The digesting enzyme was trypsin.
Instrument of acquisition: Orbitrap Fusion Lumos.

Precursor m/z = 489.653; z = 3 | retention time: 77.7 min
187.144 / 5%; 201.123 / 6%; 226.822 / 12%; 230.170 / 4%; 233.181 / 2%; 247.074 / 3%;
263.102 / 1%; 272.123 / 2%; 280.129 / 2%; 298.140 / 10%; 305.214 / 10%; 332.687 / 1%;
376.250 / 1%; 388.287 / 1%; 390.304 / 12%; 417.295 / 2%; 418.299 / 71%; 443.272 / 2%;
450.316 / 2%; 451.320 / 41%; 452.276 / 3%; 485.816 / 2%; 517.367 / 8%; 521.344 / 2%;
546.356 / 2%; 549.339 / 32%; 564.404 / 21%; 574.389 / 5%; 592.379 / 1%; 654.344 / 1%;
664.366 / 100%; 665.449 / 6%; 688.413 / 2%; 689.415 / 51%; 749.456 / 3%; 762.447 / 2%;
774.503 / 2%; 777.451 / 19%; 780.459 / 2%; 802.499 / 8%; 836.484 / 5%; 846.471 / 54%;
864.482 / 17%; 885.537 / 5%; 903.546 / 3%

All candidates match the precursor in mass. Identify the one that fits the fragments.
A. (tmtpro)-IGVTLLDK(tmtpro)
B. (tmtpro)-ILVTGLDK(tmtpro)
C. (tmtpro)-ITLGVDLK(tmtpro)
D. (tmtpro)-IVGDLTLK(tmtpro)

D: (tmtpro)-IVGDLTLK(tmtpro).

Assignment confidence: 95%
Assignments:
418.299 → b(1)
689.415 → b(4)
451.320 → y(1)
564.404 → y(2)
390.304 → a(1)
305.214 → cleaved tag
517.367 → b(2)
802.499 → b(5)
665.449 → y(3)
885.537 → b(6)-18
574.389 → b(3)
903.546 → b(6)
272.123 → VGD internal
774.503 → a(5)